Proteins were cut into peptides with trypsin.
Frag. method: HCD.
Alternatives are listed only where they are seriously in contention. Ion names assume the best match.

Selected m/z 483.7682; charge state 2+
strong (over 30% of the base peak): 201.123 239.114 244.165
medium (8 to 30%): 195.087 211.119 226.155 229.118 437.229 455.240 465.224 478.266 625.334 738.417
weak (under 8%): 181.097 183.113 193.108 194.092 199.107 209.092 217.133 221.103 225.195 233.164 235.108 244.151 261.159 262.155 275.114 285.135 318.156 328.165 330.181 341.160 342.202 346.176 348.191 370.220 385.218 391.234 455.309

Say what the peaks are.
244.165 → y2
391.234 → y3
478.266 → y4
625.334 → y5
738.417 → y6
229.118 → b2
342.202 → b3
226.155 → y2-H2O
201.123 → a2
233.164 → int LF-CO
235.108 → int FS
261.159 → int LF
330.181 → int LFS-H2O
348.191 → int LFS

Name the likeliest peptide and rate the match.
DLLFSFPK
Certainty: 0.99

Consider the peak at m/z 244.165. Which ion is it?
The peak at m/z 244.165 is the ion y2, which here means the last 2 residues (PK), charge 1+.

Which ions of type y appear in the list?
y2, y3, y4, y5 and y6.